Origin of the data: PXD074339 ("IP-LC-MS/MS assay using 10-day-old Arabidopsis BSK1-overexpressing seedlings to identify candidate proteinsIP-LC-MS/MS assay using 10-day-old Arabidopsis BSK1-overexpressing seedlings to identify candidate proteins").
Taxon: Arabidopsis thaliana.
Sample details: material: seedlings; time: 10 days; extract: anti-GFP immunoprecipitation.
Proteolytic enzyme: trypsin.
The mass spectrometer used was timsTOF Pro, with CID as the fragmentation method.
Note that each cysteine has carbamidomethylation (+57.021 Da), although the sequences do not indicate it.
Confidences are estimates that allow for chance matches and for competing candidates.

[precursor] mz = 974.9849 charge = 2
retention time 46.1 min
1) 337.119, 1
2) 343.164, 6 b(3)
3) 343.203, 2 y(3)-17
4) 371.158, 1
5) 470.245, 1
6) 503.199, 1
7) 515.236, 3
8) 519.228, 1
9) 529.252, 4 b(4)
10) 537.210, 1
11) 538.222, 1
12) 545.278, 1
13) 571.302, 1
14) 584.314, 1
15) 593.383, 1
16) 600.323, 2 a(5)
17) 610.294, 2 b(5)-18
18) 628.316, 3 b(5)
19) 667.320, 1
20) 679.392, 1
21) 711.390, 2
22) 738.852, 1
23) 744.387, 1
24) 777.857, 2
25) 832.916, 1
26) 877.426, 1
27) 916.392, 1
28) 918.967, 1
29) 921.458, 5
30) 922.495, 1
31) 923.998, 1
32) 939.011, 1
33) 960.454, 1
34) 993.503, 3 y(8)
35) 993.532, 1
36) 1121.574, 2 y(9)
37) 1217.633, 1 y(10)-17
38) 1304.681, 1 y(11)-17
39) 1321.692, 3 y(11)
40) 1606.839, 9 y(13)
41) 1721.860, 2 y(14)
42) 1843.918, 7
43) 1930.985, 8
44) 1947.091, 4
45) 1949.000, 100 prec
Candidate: INDWVSLQENFDKVNK [90%]
Formula: C87H133N23O28
Precursor error: -7.1 ppm
Bond coverage: 6 of 15
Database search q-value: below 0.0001
Measured neutral mass: 1947.955 Da